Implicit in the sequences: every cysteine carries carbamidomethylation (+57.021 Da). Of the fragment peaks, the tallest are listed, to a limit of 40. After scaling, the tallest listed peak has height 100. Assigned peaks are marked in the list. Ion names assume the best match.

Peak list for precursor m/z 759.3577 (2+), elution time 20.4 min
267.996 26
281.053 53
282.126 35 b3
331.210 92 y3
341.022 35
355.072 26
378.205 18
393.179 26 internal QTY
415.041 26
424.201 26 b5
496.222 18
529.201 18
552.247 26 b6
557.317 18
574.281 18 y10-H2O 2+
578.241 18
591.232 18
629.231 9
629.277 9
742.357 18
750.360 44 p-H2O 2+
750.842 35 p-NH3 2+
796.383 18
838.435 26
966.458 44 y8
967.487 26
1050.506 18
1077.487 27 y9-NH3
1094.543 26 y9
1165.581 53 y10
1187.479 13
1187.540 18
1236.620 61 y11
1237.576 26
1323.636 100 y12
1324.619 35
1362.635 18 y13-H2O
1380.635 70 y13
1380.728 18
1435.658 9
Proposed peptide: HGSAAQQTYQDGVR
Confidence: 0.99
Formula: C62H96N22O23 | Bond coverage: 7 of 13 | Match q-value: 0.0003 | Observed mass: 1516.701 Da

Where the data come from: The sample was prepared from Oncorhynchus mykiss. Sample conditions: material: posterior intestinal mucosa; treatment: Yersinia ruckeri biotype 2 (A7959-11) bath exposure; time: 3 days post exposure; extract: FASP tryptic digest. The proteins were cleaved with trypsin. The mass spectrometer used for acquisition was TripleTOF 5600.